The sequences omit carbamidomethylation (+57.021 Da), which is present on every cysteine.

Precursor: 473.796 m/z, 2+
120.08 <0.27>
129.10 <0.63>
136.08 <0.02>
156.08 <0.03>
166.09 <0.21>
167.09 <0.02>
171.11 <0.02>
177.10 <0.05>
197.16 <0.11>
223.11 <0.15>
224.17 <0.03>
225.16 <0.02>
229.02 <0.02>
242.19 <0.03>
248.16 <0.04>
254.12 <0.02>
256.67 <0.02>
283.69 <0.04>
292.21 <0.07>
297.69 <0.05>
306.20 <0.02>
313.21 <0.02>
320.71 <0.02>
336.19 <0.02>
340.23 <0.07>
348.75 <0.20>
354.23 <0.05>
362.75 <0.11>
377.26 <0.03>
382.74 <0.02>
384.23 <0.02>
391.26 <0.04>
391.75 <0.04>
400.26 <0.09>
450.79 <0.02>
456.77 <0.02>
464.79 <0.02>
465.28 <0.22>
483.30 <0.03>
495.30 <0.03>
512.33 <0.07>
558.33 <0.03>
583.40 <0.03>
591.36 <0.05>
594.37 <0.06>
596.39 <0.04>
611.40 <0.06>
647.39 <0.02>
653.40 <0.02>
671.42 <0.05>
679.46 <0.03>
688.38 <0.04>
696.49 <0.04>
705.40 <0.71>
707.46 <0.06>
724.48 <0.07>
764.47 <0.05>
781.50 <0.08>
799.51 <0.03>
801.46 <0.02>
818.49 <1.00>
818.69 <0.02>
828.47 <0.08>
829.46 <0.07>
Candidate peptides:
1. KLNRVLGF: very strong, 99%
Modified residues: none
Chemical formula: C44H75N13O10
Calculated mass: 945.5760 Da
Intensity explained: 66%
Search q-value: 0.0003
Organism: Homo sapiens
Order not fixed by the main ion series: none
Identified fragments: 818.49 y(7); 705.40 y(6); 120.08 immonium F; 465.28 prec-NH3²⁺; 166.09 y(1); 223.11 y(2); 362.75 b(6)²⁺; 781.50 b(7); 724.48 b(6); 512.33 b(4); 594.37 b(5)-NH3; 611.40 b(5); 707.46 b(6)-NH3; 354.23 b(6)-NH3²⁺; 591.36 y(5); 764.47 b(7)-NH3; 297.69 b(5)-NH3²⁺; 391.26 b(7)²⁺; 688.38 y(6)-NH3; 248.16 b(4)-NH3²⁺; 583.40 a(5); 495.30 b(4)-NH3; 242.19 b(2); 224.17 b(2)-H2O; 483.30 internal-LNRV; 256.67 b(4)²⁺; 801.46 y(7)-NH3; 306.20 b(5)²⁺; 464.79 prec-H2O²⁺; 171.11 internal-LG; 336.19 y(3); 225.16 b(2)-NH3; 382.74 b(7)-NH3²⁺; 167.09 y(1) 13C; 384.23 internal-LNR

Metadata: The biological source of the sample is Homo sapiens. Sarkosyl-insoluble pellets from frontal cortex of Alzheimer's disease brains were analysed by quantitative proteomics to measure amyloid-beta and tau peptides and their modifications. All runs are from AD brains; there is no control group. Conditions of this sample: material: frontal cortex; clinical group: Alzheimer's disease. Protease used: Lys-N. Spectra were acquired by HCD fragmentation; the instrument was Orbitrap Eclipse.